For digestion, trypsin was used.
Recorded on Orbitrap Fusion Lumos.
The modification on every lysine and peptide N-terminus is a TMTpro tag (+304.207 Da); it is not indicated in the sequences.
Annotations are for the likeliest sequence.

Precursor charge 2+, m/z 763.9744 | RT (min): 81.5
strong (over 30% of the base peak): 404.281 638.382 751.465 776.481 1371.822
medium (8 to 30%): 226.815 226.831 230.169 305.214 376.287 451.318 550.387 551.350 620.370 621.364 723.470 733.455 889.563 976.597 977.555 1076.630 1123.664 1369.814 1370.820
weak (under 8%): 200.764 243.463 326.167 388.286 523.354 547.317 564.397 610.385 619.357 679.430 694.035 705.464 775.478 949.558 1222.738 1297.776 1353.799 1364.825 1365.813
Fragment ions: 451.318 -> y1 +K; 550.387 -> y2 +V; 679.430 -> y3 +E; 776.481 -> y4 +P; 889.563 -> y5 +L; 976.597 -> y6 +S; 1123.664 -> y7 +F; 404.281 -> b1 +V; 551.350 -> b2 +F; 638.382 -> b3 +S; 751.465 -> b4 +L; 977.555 -> b6 +PE; 1076.630 -> b7 +V; 620.370 -> b3-H2O; 733.455 -> b4-H2O; 376.287 -> a1; 523.354 -> a2; 610.385 -> a3; 723.470 -> a4; 949.558 -> a6; 326.167 -> int PEV; 305.214 -> tag ion
Interpretation: VFSLPEVK (confidence 99%)
Monoisotopic mass: 1525.9365 Da
Mass error: -1.5 ppm
Intensity explained: 72%
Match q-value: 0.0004
Precursor neutral mass: 1525.934 Da
Stretches of unproven order: none